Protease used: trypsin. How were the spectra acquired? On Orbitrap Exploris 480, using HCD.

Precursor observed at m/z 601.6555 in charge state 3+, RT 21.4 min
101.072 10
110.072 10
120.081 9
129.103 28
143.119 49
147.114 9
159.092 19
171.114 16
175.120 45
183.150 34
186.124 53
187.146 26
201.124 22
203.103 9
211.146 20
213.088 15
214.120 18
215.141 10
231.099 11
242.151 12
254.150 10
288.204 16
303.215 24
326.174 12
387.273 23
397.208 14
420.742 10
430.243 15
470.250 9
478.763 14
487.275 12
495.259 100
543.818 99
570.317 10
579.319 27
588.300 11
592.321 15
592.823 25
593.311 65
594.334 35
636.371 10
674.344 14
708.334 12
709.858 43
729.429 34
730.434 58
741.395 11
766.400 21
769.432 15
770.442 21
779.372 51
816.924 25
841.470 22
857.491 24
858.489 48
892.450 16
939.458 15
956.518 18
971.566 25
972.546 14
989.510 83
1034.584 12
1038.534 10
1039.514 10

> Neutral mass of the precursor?
1801.945 Da = 3 × (m/z − 1.00728).

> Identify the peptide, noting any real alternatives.
GITIATAHVEYQTDKR
Confidence: almost certain, 99%
Could also be: nothing close

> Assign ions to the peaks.
a2 (143.119) | y1 (175.120) | y12^2+ (709.858) | y14^2+ (816.924) | y2 (303.215) | y13^2+ (766.400) | b2 (171.114) | y7 (939.458) | y11^2+ (674.344) | y9^2+ (588.300) | H immonium (110.072) | Q immonium (101.072) | b3-18 (254.150) | y8 (1038.534)